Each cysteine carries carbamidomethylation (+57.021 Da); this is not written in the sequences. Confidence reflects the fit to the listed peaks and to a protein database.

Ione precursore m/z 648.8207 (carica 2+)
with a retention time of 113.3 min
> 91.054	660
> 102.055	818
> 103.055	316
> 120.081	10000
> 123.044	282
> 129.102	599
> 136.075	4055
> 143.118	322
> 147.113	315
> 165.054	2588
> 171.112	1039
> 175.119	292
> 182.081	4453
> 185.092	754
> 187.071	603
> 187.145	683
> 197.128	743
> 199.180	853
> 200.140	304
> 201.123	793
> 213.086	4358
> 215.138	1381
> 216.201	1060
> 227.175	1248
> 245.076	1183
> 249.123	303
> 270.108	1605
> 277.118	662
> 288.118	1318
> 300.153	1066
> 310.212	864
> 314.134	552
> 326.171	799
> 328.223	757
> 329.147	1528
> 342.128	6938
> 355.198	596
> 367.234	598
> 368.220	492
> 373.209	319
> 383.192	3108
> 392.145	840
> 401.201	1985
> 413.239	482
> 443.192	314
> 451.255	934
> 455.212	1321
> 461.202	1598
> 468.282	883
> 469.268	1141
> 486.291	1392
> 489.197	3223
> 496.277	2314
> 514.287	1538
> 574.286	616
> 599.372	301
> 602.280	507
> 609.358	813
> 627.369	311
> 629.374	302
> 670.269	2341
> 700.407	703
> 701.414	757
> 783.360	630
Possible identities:
1) LGETILPDEFY (almost certain)
Mods: none; Molecular formula: C61H89N11O20; Monoisotopic mass: 1295.6285 Da; Error: -1.3 ppm; Backbone bonds with an ion: 7 of 10; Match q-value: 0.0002; Species: Streptococcus mutans; Measured neutral mass: 1295.627 Da; Order not shown by the fragments: L1-G2, P7-E9
Interpreted peaks: 120.081 is immonium F | 342.128 is int. PDE | 182.081 is y(1) | 213.086 is int. PD | 136.075 is immonium Y | 489.197 is int. PDEF | 383.192 is b(4)-H2O | 670.269 is y(5) | 496.277 is b(5)-H2O | 401.201 is b(4) | 270.108 is int. GET-H2O | 514.287 is b(5) | 329.147 is y(2) | 486.291 is a(5) | 215.138 is int. TI | 455.212 is int. LPDE | 288.118 is int. GET | 227.175 is int. IL | 245.076 is int. DE | 300.153 is b(3) | 171.112 is b(2) | 310.212 is int. TIL-H2O | 199.180 is int. IL-CO | 392.145 is int. DEF | 102.055 is immonium E | 609.358 is b(6)-H2O | 326.171 is int. LPD | 328.223 is int. TIL | 185.092 is int. PD-CO | 197.128 is int. TI-H2O | 187.145 is int. TI-CO | 277.118 is int. EF | 783.360 is y(6) | 187.071 is int. GE | 143.118 is a(2) | 373.209 is a(4) | 627.369 is b(6) | 249.123 is int. EF-CO | 599.372 is a(6)

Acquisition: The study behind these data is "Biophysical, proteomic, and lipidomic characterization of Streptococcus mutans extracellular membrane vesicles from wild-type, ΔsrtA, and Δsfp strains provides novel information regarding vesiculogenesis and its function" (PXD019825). Organism: Streptococcus mutans serotype C. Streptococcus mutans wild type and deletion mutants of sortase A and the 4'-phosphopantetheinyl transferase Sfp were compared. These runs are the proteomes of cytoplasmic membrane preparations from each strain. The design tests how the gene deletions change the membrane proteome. The sample: material: cytoplasmic membrane; medium: Terleckyj defined medium; genotype: srtA deletion. Proteins were cut into peptides with trypsin. Data were collected on Q Exactive HF.